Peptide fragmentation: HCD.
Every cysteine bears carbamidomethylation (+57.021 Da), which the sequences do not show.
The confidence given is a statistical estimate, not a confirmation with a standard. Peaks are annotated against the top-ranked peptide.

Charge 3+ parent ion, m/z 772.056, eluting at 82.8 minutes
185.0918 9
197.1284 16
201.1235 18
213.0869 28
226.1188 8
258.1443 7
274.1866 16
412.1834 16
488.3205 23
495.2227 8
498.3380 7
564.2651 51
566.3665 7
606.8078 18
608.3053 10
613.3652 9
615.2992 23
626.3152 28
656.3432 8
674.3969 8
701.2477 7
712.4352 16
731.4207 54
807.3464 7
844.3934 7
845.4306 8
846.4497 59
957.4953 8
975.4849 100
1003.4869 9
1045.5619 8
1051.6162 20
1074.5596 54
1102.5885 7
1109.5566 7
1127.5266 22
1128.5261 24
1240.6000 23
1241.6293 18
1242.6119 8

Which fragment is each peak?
{"274.1866": "y2 +VR", "488.3205": "y4 +TI", "674.3969": "y5 +W", "731.4207": "y6 +G", "846.4497": "y7 +D", "975.4849": "y8 +E", "1074.5596": "y9 +V", "213.0869": "b2 +PD", "412.1834": "b4 +AQ", "626.3152": "b6 +TI", "1127.5266": "b10", "564.2651": "b10++", "1240.6000": "b11 +I", "495.2227": "b5-H2O", "608.3053": "b6-H2O", "185.0918": "a2", "258.1443": "int(KE)", "1128.5261": "b10 M+1"}

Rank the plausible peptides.
  PDAQTIKEEDIVEDGWTIVR | firm

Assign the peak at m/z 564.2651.
m/z 564.2651 is identified as b10++, representing the first 10 residues (PDAQTIKEED), charge 2+.

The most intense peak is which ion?
m/z 975.4849 is labelled y8, which refers to the last 8 residues (EDGWTIVR), charge 1+.